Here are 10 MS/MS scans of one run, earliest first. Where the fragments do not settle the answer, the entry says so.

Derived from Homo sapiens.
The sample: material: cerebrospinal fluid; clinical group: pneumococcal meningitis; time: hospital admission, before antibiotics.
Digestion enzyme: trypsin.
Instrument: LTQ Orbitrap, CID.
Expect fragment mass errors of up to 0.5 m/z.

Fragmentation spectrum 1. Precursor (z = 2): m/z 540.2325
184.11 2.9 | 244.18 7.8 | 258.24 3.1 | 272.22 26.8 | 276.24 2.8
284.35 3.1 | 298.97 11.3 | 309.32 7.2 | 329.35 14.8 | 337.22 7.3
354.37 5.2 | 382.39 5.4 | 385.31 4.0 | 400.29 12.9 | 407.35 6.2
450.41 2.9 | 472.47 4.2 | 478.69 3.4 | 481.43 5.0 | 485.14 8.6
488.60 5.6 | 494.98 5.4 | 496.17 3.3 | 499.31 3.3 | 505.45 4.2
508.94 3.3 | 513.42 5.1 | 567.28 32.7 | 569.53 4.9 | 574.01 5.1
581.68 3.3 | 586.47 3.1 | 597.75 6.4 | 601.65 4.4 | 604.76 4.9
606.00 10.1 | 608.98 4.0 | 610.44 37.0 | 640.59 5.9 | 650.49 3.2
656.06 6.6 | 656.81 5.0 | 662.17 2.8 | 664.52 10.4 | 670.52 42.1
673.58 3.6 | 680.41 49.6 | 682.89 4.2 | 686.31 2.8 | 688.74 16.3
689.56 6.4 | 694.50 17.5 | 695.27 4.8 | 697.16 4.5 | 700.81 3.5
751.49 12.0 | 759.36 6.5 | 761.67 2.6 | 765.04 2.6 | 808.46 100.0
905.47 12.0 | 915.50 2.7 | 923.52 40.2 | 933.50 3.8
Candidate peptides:
#1 (cam)-VDGALC(cam)MEK (moderate, 75%)
#2 other (very low, 25%)
Explained peaks: 244.18 = a2 | 258.24 = y2-H2O | 272.22 = b2 | 276.24 = y2 | 329.35 = b3 | 400.29 = b4 | 407.35 = y3 | 513.42 = b5 | 567.28 = y4 | 680.41 = y5 | 751.49 = y6 | 808.46 = y7 | 905.47 = y8-H2O or a8 | 915.50 = b8-H2O | 923.52 = y8 | 933.50 = b8

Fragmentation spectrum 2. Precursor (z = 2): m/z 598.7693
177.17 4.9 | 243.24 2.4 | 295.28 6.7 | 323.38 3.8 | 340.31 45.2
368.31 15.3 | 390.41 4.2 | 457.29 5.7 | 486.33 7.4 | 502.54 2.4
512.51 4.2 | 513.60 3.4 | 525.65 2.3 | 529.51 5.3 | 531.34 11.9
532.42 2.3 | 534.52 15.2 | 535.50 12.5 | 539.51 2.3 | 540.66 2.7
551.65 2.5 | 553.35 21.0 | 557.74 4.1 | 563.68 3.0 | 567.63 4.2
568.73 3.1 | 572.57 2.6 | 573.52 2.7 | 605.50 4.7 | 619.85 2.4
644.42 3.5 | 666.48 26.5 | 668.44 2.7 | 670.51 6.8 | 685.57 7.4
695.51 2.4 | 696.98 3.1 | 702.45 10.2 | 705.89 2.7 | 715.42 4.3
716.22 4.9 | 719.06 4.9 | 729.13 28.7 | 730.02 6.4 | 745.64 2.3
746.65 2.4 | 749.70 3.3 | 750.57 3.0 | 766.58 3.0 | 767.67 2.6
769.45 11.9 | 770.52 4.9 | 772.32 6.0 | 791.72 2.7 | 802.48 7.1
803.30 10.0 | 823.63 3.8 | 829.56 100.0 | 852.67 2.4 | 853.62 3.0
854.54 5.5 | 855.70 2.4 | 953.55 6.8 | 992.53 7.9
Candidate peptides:
#1 (cam)-FYYIYNEK (moderate, 70%)
#2 other (very low, 30%)
Explained peaks: 177.17 = a1 | 340.31 = a2 | 368.31 = b2 | 390.41 = y3 | 531.34 = b3 | 532.42 = b3 iso1 | 553.35 = y4 | 644.42 = b4 | 666.48 = y5 | 829.56 = y6 | 992.53 = y7

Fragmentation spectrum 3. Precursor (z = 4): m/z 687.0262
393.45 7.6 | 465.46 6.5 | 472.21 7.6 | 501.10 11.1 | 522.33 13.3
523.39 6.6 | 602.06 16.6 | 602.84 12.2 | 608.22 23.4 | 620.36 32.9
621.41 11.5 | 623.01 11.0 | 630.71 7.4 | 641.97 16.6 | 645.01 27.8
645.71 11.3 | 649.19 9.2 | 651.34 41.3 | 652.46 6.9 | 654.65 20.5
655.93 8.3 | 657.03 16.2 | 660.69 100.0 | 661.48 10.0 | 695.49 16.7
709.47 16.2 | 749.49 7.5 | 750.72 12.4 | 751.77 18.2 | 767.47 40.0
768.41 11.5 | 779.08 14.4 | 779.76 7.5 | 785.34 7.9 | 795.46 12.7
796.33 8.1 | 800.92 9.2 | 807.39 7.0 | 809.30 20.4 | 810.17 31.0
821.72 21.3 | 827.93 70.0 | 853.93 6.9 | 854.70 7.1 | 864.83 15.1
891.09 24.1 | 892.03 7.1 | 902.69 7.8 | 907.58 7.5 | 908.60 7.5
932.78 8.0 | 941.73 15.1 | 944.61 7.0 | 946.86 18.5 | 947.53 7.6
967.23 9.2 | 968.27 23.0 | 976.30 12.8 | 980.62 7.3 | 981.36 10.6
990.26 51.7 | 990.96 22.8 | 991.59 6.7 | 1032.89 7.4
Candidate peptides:
#1 HQPQEFPTYVEPTNDEIC(cam)EAFR with a calcium ion in place of two protons (+37.947 Da) (unlocalised) (high, 90%)
Explained peaks: 393.45 = y3 | 522.33 = y4 | 620.36 = b5 | 621.41 = b5 iso1 | 695.49 = y11^2 | 749.49 = b6-H2O | 767.47 = b6 | 768.41 = b6 iso1 | 795.46 = y6 | 796.33 = y6 iso1 | 809.30 = y13^2 | 891.09 = y14^2 | 941.73 = y15^2 | 947.53 = b8-H2O | 976.30 = b16^2 | 990.26 = y16^2

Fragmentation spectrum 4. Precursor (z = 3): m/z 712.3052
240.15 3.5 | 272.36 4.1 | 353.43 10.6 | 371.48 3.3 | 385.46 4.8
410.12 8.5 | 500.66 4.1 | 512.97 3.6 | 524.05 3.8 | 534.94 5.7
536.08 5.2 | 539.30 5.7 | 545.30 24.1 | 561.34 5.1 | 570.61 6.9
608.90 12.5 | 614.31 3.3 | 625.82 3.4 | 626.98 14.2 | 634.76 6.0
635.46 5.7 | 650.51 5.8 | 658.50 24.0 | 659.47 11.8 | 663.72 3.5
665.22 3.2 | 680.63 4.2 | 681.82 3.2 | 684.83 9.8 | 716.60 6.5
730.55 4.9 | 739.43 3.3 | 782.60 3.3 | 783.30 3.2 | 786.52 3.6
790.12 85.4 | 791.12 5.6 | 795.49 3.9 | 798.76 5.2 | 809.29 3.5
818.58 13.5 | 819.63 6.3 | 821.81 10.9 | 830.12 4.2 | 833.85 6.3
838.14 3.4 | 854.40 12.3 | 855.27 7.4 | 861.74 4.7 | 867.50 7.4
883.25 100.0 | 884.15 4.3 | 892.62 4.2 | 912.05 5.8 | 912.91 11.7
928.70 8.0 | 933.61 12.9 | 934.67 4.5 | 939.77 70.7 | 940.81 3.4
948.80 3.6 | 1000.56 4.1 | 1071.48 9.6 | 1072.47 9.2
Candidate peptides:
#1 EQLGEFYEALDC(cam)LC(cam)IPR with a sodium ion in place of a proton (+21.982 Da) (unlocalised) (high, 90%)
Organism: Homo sapiens
Explained peaks: 240.15 = b2-H2O | 272.36 = y2 | 371.48 = b3 | 385.46 = y3 | 410.12 = y6^2 or b4-H2O | 539.30 = b5-H2O | 545.30 = y4 | 570.61 = y9^2 | 658.50 = y5 | 716.60 = y11^2 | 739.43 = b12^2 | 790.12 = y12^2 | 818.58 = y6 | 819.63 = y6 iso1 | 854.40 = y13^2 | 867.50 = b7 | 883.25 = y14^2 | 939.77 = y15^2

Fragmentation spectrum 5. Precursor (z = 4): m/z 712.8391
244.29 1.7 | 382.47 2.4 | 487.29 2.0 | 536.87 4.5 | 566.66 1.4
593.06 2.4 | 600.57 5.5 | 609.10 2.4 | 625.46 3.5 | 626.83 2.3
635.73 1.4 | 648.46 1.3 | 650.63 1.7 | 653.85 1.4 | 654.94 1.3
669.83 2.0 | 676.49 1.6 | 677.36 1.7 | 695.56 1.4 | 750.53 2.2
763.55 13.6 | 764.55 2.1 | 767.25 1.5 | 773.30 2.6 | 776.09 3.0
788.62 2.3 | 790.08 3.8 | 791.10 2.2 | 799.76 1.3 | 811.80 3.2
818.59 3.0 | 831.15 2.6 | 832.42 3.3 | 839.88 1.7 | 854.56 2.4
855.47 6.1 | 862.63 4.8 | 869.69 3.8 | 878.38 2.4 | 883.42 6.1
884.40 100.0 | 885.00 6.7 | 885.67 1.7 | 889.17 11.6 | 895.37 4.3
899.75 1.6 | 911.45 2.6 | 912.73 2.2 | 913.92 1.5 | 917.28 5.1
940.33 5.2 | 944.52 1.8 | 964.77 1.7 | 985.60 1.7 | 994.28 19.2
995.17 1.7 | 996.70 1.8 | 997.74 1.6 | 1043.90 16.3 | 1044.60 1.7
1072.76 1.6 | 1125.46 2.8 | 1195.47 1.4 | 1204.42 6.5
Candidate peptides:
#1 VVSMDENFHPLNELIPLVYIQDPK with a potassium ion in place of a proton (+37.956 Da); the site is not settled (high, 90%)
Organism: Homo sapiens
Explained peaks: 382.47 = y6^2 | 487.29 = y4 | 600.57 = y5 | 763.55 = y6 | 764.55 = y6 iso1 | 776.09 = b13^2 | 832.42 = b14^2 | 862.63 = y7 | 884.40 = y22^3 | 889.17 = b15^2 | 994.28 = b17^2 | 1043.90 = b18^2 | 1125.46 = b19^2

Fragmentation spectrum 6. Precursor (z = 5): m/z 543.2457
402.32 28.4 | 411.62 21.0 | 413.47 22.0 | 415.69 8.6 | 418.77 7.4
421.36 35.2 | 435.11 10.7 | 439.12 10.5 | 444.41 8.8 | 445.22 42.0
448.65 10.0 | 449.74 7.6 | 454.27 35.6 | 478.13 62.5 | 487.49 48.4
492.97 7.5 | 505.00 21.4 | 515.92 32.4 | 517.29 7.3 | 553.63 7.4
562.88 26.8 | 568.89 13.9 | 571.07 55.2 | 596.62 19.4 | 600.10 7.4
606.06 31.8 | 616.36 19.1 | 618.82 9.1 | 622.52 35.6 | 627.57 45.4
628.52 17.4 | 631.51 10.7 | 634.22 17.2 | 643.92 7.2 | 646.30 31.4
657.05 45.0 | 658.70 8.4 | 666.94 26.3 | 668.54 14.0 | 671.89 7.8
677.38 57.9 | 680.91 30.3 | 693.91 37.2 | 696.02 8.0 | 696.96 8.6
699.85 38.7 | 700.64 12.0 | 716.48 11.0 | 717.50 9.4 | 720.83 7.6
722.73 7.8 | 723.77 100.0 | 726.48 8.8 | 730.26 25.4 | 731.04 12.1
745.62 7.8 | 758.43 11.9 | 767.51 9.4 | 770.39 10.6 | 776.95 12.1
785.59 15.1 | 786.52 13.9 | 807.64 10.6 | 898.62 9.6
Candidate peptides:
#1 RMPC(cam)AEDYLSVVLNQLC(cam)VLHEK, carrying a calcium ion in place of two protons (+37.947 Da) at an undetermined site (high, 90%)
Organism: Homo sapiens
Explained peaks: 517.29 = a4 | 606.06 = y15^3 | 616.36 = b5 | 627.57 = y10^2 | 631.51 = b10^2 | 657.05 = y16^3 | 671.89 = b11-H2O^2 | 680.91 = b11^2 | 699.85 = y17^3 | 726.48 = y12^2 | 730.26 = b12^2 | 785.59 = y6 | 898.62 = y7

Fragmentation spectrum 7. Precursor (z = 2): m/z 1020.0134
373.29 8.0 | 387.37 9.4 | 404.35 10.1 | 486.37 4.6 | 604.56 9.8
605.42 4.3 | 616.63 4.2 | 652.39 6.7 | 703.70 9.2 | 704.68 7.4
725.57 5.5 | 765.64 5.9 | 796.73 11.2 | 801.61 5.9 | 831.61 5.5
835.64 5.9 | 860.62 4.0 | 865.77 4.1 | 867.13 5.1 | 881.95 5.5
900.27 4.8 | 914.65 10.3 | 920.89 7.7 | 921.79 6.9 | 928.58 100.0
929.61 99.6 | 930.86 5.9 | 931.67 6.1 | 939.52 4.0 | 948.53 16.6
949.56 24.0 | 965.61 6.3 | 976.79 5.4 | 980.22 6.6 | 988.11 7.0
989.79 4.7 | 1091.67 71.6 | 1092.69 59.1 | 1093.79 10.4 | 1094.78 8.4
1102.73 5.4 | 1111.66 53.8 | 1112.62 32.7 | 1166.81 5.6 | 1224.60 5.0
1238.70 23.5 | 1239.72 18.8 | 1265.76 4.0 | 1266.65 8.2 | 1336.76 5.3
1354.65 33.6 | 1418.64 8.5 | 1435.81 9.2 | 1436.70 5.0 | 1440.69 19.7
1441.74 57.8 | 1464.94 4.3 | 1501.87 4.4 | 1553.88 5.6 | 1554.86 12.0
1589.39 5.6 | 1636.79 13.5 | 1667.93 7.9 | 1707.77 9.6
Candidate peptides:
#1 LVC(cam)LISDFYPGAVTVAWK (very high, 99%)
Calculated mass: 2038.0598 Da | Order not shown by the fragments: L1-C3, S6-D7, A12-V13, T14-V15, A16-K18
Explained peaks: 373.29 = b3 | 387.37 = y3-NH3 | 404.35 = y3 | 604.56 = y5 | 605.42 = y5 iso1 | 801.61 = b7 | 831.61 = y8 | 928.58 = y9 | 948.53 = b8 | 1091.67 = y10 | 1092.69 = y10 iso1 | 1111.66 = b9 | 1112.62 = b9 iso1 | 1238.70 = y11 | 1239.72 = y11 iso1 | 1265.76 = b11 | 1435.81 = b13 | 1436.70 = b13 iso1 | 1440.69 = y13 | 1553.88 = y14

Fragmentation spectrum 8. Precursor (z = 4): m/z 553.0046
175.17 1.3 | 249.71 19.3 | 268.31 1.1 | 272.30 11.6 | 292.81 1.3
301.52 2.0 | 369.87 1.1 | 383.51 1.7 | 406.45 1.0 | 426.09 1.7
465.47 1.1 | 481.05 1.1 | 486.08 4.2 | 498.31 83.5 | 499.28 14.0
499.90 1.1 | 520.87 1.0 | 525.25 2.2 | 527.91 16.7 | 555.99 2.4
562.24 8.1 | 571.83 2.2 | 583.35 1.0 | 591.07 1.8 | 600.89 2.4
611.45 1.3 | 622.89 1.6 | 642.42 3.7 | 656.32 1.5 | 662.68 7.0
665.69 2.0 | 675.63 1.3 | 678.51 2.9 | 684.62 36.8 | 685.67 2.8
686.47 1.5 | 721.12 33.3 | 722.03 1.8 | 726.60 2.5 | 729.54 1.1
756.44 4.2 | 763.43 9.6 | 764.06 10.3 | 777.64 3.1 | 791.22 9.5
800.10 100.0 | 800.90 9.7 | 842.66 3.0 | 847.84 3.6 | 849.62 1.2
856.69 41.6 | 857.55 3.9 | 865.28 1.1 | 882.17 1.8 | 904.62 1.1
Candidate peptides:
#1 SAGWNIPIGLLYC(cam)DLPEPR with a potassium ion in place of a proton (+37.956 Da) (unlocalised) (high, 90%)
Organism: Homo sapiens
Explained peaks: 249.71 = y4^2 | 272.30 = y2 | 498.31 = y4 | 562.24 = b11^2 | 600.89 = y9^2 | 726.60 = b7 | 791.22 = y13^2 or b14-H2O^2 | 800.10 = b14^2 | 856.69 = b15^2

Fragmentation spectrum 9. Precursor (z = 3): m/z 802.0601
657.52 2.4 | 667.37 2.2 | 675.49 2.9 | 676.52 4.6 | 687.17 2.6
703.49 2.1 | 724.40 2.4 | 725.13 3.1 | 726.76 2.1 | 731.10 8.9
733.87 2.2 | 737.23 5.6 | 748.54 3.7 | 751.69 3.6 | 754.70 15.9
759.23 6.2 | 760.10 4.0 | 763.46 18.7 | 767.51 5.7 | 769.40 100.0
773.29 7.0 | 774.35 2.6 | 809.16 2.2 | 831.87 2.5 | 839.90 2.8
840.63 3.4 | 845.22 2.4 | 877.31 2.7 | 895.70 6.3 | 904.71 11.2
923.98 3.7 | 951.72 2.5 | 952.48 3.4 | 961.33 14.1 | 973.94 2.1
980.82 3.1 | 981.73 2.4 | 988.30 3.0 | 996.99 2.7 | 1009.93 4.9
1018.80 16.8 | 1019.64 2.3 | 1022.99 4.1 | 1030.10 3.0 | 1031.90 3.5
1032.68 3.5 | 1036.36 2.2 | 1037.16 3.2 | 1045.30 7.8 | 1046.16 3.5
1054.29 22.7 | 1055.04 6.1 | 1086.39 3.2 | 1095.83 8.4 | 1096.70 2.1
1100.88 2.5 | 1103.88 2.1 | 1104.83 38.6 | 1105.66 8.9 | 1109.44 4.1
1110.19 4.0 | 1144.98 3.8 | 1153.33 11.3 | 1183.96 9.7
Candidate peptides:
#1 VPTADLEDVLPLAEDITNILSK with a potassium ion in place of a proton (+37.956 Da); the site is not settled (high, 90%)
Organism: Homo sapiens
Explained peaks: 675.49 = y6 | 754.70 = y14-H2O^2 | 763.46 = y14^2 | 904.71 = y16^2 | 961.33 = y17^2 | 1018.80 = y18^2 | 1032.68 = y9 | 1054.29 = y19^2 | 1095.83 = y20-H2O^2 | 1104.83 = y20^2 | 1153.33 = y21^2

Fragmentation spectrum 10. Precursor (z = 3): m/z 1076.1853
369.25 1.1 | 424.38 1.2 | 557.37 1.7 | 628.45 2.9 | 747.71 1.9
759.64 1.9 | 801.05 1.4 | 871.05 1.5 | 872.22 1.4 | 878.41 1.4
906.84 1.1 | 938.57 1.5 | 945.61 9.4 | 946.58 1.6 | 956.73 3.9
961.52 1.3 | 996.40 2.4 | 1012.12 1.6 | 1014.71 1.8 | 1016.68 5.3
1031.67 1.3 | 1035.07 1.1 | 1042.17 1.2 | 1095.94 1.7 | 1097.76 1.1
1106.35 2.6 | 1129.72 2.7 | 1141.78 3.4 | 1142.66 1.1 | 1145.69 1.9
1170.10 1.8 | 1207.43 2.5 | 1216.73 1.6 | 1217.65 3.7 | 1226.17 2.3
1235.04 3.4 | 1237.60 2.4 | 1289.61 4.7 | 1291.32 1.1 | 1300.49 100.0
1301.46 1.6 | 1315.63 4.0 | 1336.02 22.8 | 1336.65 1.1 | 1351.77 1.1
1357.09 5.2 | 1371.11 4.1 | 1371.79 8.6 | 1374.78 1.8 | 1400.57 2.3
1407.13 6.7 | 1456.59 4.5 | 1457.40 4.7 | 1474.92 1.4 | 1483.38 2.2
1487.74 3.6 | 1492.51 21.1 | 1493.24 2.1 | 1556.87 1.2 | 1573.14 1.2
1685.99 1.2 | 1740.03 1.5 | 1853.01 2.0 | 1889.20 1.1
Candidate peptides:
#1 ADEVAAAPEQIAADIPEVVVSLAWDESLAPK and a sodium ion in place of a proton (+21.982 Da), position not fixed by the fragments (high, 90%)
Explained peaks: 628.45 = b7 | 945.61 = y8 | 946.58 = y8 iso1 | 956.73 = b19^2 | 1016.68 = y9 | 1106.35 = b22^2 | 1129.72 = y10 | 1141.78 = b23^2 | 1235.04 = b24^2 | 1237.60 = b13 | 1300.49 = y24^2 | 1315.63 = y12 | 1336.02 = y25^2 | 1357.09 = b26^2 | 1400.57 = b27^2 | 1407.13 = y27^2 | 1456.59 = y28^2 | 1483.38 = b29-H2O^2 | 1487.74 = b15 | 1492.51 = b29^2